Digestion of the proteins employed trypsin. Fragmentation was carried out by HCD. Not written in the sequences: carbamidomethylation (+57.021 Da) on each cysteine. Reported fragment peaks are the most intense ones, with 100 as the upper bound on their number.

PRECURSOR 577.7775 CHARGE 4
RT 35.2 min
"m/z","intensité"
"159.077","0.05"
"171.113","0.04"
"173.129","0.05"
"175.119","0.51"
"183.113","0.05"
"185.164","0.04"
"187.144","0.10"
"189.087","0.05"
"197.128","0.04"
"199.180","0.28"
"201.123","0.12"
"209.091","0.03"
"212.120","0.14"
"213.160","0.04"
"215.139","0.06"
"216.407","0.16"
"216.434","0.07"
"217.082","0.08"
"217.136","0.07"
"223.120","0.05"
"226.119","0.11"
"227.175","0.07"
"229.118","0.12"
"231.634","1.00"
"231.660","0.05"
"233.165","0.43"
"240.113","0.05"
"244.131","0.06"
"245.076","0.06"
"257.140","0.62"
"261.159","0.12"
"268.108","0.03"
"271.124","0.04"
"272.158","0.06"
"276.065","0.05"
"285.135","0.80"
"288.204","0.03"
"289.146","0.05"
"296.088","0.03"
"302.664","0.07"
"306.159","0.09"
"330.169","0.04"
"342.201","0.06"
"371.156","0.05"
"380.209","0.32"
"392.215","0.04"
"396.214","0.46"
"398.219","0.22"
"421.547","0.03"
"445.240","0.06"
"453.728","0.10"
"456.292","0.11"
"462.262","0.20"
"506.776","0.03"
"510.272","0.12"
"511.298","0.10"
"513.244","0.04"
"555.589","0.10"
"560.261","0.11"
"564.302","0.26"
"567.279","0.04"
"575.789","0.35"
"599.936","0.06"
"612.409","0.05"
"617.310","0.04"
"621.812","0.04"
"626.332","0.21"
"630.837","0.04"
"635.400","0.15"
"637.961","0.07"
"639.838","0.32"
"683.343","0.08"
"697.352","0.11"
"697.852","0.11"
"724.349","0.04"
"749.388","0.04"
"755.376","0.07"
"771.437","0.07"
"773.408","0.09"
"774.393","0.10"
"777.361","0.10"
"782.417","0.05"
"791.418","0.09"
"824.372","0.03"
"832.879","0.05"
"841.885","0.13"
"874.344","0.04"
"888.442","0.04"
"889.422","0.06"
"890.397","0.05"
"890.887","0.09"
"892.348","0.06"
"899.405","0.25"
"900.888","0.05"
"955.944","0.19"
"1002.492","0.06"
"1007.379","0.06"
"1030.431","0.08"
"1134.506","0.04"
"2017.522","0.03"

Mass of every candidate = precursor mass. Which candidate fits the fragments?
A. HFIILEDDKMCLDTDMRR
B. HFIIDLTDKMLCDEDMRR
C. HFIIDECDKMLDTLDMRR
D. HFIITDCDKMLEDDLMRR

C: HFIIDECDKMLDTLDMRR. Matched b and y fragment ions: 13 for A, 13 for B, 23 for C and 10 for D.

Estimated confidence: 99%
Identified fragments: 175.119 (y_1); 187.144 (int TL-CO); 189.087 (int DT-CO); 197.128 (int TL-H2O); 199.180 (int II-CO); 201.123 (int ID-CO); 215.139 (int TL); 217.082 (int DT); 223.120 (y_3-NH3^2); 227.175 (int II); 229.118 (int ID); 231.634 (y_3^2); 233.165 (int FI-CO); 244.131 (int DK); 245.076 (int DE); 257.140 (a_2); 261.159 (int FI); 276.065 (int CD); 285.135 (b_2); 289.146 (y_4^2); 330.169 (int LDT); 342.201 (int IID); 380.209 (b_3-H2O); 396.214 (y_6^2); 398.219 (b_3); 445.240 (y_3-NH3); 453.728 (y_7^2); 462.262 (y_3); 510.272 (y_8^2); 511.298 (b_4); 560.261 (y_4-NH3); 567.279 (y_9-NH3^2); 575.789 (y_9^2); 599.936 (y_14^3); 626.332 (b_5); 630.837 (y_10-H2O^2); 639.838 (y_10^2); 697.352 (y_11^2); 697.852 (y_11^2 isotope); 724.349 (y_17^3); 755.376 (b_6); 773.408 (y_6-H2O); 774.393 (y_6-NH3); 777.361 (y_12^2); 791.418 (y_6); 832.879 (y_13-H2O^2); 841.885 (y_13^2); 888.442 (y_7-H2O); 889.422 (y_7-NH3); 890.397 (y_14-H2O^2); 890.887 (y_14-NH3^2); 899.405 (y_14^2); 955.944 (y_15^2); 1030.431 (b_8)